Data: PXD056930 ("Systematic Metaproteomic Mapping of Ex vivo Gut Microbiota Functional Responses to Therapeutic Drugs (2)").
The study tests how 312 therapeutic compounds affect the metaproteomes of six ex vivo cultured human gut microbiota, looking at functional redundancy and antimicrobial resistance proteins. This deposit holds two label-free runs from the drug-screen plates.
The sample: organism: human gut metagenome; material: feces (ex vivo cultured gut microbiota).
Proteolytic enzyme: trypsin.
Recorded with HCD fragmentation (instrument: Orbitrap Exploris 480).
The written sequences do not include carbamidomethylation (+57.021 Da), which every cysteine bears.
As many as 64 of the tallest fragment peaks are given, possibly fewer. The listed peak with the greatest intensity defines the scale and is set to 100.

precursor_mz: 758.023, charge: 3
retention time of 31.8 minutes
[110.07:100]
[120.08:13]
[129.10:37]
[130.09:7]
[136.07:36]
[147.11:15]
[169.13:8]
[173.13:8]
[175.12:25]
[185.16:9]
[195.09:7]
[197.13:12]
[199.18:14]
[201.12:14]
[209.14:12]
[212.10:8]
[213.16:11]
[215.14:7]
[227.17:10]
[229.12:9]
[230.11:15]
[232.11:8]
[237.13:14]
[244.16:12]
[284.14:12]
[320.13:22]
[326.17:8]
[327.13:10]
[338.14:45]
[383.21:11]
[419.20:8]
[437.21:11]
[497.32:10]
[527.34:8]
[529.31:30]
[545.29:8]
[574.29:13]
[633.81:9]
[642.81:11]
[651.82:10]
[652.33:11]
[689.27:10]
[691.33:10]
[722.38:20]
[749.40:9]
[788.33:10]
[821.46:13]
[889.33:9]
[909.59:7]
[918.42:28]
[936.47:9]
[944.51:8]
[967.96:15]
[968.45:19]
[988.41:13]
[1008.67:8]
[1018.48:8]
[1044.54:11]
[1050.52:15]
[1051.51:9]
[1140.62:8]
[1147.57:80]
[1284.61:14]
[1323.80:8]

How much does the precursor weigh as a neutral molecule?
(m/z − 1.00728) × 3 = 2271.047 Da.

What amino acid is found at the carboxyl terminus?
That is arginine (R).

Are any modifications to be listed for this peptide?
No modifications to list.

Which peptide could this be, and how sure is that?
* EAHVYCEVHPNDVSAEFIR, 99%

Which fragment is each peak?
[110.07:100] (imm H)
[120.08:13] (imm F)
[129.10:37] (none)
[130.09:7] (none)
[136.07:36] (imm Y)
[147.11:15] (none)
[169.13:8] (none)
[173.13:8] (none)
[175.12:25] (y1)
[185.16:9] (none)
[195.09:7] (none)
[197.13:12] (none)
[199.18:14] (none)
[201.12:14] (internal-EV-CO)
[209.14:12] (internal-HV-CO)
[212.10:8] (internal-PN)
[213.16:11] (none)
[215.14:7] (none)
[227.17:10] (none)
[229.12:9] (internal-EV)
[230.11:15] (none)
[232.11:8] (none)
[237.13:14] (internal-HV)
[244.16:12] (none)
[284.14:12] (none)
[320.13:22] (b3-H2O)
[326.17:8] (none)
[327.13:10] (internal-PND)
[338.14:45] (b3)
[383.21:11] (none)
[419.20:8] (b4-H2O)
[437.21:11] (b4)
[497.32:10] (none)
[527.34:8] (none)
[529.31:30] (none)
[545.29:8] (none)
[574.29:13] (y10^2+)
[633.81:9] (y11-H2O^2+)
[642.81:11] (y11^2+)
[651.82:10] (none)
[652.33:11] (none)
[689.27:10] (none)
[691.33:10] (y17^3+)
[722.38:20] (y6)
[749.40:9] (none)
[788.33:10] (none)
[821.46:13] (y7)
[889.33:9] (b7)
[909.59:7] (none)
[918.42:28] (y15^2+)
[936.47:9] (y8)
[944.51:8] (none)
[967.96:15] (y16^2+)
[968.45:19] (none)
[988.41:13] (b8)
[1008.67:8] (none)
[1018.48:8] (none)
[1044.54:11] (none)
[1050.52:15] (y9)
[1051.51:9] (none)
[1140.62:8] (none)
[1147.57:80] (y10)
[1284.61:14] (y11)
[1323.80:8] (none)